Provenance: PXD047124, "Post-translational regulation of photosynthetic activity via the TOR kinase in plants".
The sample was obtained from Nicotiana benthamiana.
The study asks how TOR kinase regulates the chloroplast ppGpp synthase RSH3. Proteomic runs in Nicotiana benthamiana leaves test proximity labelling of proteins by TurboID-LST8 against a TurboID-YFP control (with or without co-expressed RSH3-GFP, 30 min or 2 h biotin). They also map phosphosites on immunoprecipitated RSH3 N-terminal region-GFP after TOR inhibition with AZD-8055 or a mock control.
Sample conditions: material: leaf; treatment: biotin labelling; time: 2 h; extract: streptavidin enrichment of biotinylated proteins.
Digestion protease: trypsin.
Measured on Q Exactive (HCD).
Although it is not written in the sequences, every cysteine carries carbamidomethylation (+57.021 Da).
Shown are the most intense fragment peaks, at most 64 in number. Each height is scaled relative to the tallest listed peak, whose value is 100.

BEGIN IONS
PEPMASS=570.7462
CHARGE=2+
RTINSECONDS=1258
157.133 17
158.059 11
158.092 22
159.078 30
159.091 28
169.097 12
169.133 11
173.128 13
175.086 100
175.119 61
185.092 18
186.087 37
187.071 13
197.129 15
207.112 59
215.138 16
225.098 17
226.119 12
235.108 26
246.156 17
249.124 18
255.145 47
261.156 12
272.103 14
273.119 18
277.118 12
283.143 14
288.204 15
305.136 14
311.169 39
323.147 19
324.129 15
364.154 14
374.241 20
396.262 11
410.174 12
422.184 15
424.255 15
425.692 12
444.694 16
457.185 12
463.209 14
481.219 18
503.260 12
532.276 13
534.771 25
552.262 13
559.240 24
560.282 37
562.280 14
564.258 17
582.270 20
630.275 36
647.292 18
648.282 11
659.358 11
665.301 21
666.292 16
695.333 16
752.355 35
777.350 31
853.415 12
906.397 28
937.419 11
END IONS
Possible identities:
* SFEFAHCSR, 99%
Modified residues: only the fixed ones
Molecular formula: C49H69N15O15S
Theoretical neutral mass: 1139.4818 Da
Precursor mass error: -3.5 ppm
Cleavages seen: 6 of 8
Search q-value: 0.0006
Peak annotations:
175.119  y1
207.112  a2
630.275  y5
777.350  y6
906.397  y7
235.108  b2
559.240  y4
158.092  y1-NH3
444.694  y7-H2O++
422.184  y3
364.154  b3